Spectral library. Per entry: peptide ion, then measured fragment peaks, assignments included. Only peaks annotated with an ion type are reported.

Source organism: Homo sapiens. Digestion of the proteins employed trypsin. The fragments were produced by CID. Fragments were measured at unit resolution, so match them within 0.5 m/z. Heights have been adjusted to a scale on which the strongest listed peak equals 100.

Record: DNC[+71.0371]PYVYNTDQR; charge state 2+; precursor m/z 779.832
303.2|9 (y2)
376.3|3 (a3)
386.3|2 (b3-H2O)
387.2|3 (b3-NH3)
404.2|35 (b3)
405.2|4 (b3 isotope)
418.4|4 (y3)
519.3|10 (y4)
520.4|3 (y4 isotope)
578.6|10 (y9++)
615.4|2 (y5-H2O)
633.4|37 (y5)
634.4|9 (y5 isotope)
647.3|6 (b5-NH3)
664.4|7 (b5)
665.6|88 (y10++)
722.6|6 (y11++)
746.4|21 (b6-NH3)
747.4|8 (b6-NH3 isotope)
796.4|81 (y6)
797.4|29 (y6 isotope)
895.5|18 (y7)
896.5|5 (y7 isotope)
909.5|11 (b7-NH3)
910.5|3 (b7-NH3 isotope)
926.4|17 (b7)
927.6|5 (b7 isotope)
1023.5|3 (b8-NH3)
1137.7|4 (y9-H2O)
1138.6|4 (y9-NH3)
1139.7|2 (y9-NH3 isotope)
1141.6|3 (b9)
1142.6|2 (b9 isotope)
1155.7|100 (y9)
1156.7|60 (y9 isotope)
1256.7|6 (b10)
1257.6|2 (b10 isotope)
1329.7|2 (y10)
1384.7|2 (b11)
1385.7|2 (b11 isotope)
Estimated confidence: 0.90